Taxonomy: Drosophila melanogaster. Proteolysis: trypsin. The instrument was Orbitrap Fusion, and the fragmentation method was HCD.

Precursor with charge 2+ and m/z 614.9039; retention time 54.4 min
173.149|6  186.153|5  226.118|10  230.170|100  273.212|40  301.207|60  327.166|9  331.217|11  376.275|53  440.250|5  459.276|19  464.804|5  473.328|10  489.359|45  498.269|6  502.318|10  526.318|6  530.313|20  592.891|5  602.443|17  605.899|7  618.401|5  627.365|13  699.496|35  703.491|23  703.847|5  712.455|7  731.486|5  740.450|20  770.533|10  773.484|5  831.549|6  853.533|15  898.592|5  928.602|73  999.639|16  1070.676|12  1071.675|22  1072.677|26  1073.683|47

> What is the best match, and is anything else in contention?
(tmt)-APQTILK(tmt) (prob. 0.99)

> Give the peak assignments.
376.275  y1
489.359  y2
602.443  y3
703.491  y4
831.549  y5
928.602  y6
464.804  y6²⁺
301.207  b1
526.318  b3
627.365  b4
740.450  b5
853.533  b6
273.212  a1
712.455  a5
605.899  prec-H2O²⁺
226.118  int(PQ)
327.166  int(PQT)
440.250  int(PQTI)
230.170  whole tag

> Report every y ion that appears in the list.
y1, y2, y3, y4, y5 and y6.

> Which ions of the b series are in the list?
b1, b3, b4, b5 and b6.

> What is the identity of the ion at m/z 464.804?
Assignment for m/z 464.804: y6²⁺, i.e. the last 6 residues (PQTILK), charge 2+.